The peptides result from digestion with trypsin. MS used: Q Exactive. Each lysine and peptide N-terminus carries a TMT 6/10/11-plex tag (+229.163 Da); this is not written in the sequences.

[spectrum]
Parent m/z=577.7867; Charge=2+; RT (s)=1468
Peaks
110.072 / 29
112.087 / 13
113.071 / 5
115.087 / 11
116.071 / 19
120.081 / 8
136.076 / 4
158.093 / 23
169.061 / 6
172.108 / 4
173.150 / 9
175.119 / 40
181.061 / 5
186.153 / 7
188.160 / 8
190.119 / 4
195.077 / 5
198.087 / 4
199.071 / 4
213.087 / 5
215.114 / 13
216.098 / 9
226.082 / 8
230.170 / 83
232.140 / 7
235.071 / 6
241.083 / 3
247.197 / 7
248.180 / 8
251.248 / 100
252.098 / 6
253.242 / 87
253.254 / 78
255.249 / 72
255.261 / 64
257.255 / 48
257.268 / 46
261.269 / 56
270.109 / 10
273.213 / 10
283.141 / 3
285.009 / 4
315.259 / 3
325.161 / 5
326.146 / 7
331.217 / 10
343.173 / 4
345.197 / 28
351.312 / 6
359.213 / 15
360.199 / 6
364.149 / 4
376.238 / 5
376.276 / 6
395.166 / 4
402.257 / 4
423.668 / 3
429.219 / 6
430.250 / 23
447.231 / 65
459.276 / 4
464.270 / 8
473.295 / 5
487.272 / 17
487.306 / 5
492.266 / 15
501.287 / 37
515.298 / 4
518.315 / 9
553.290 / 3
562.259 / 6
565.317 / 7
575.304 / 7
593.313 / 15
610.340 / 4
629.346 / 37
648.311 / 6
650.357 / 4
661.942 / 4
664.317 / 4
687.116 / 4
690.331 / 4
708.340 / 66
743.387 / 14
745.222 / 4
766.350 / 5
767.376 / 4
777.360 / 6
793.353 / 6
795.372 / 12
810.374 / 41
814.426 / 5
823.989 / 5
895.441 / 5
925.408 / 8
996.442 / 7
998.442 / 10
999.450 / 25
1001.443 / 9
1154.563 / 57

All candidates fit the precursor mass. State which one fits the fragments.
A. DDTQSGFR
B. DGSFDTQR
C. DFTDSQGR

DFTDSQGR, listed as C.

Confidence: 99%
Labelled peaks: 112.087 imm R-NH3 | 120.081 imm F | 158.093 y1-NH3 | 175.119 y1 | 215.114 y2-NH3 | 230.170 whole tag | 232.140 y2 | 343.173 y3-NH3 | 345.197 b1 | 360.199 y3 | 364.149 internal FTD | 429.219 y4-H2O | 447.231 y4 | 464.270 a2 | 492.266 b2 | 562.259 y5 | 565.317 a3 | 575.304 b3-H2O | 593.313 b3 | 690.331 b4-H2O | 708.340 b4 | 767.376 a5 | 777.360 b5-H2O | 793.353 y7-NH3 | 795.372 b5 | 810.374 y7 | 1154.563 p